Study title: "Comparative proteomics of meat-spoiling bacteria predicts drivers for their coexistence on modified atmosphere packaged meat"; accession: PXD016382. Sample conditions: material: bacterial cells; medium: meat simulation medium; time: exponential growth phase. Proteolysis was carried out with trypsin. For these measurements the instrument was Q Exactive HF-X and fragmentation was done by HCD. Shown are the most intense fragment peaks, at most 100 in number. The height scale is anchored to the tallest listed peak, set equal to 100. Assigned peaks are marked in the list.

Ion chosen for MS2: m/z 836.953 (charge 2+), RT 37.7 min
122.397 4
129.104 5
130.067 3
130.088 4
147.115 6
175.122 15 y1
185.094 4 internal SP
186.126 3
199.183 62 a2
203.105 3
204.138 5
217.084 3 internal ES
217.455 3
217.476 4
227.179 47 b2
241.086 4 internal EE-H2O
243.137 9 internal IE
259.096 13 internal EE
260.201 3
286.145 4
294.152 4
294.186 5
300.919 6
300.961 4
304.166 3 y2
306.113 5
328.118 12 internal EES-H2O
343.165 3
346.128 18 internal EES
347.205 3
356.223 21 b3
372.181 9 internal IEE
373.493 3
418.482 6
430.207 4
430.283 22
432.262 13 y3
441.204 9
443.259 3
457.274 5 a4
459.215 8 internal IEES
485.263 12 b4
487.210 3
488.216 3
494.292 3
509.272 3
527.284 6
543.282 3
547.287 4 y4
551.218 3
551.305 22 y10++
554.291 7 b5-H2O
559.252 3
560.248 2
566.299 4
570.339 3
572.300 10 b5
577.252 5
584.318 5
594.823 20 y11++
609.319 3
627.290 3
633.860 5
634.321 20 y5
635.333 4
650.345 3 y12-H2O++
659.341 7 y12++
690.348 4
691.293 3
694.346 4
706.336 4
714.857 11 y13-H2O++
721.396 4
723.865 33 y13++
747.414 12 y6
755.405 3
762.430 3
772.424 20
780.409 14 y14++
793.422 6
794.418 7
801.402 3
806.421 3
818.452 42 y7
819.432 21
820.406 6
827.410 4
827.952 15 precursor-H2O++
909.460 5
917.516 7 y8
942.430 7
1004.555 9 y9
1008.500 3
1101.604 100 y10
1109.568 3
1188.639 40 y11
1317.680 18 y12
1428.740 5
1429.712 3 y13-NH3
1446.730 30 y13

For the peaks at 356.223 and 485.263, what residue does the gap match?
The match is glutamate (E): gap 129.040, residue mass 129.043.

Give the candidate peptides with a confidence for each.
  IIEESPSVAISDKER (99%)

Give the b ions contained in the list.
b2, b3, b4 and b5.

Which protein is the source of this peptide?
Biotin carboxylase (RAK27_06110, A0AAW9JXJ6, Carnobacterium maltaromaticum), residues 238 to 252.

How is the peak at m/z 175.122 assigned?
The ion y1 gives the peak at m/z 175.122; it corresponds to the last residue (R), charge 1+.

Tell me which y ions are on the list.
y1, y2, y3, y4, y5, y6, y7, y8, y9, y10, y11, y12, y13 and y14.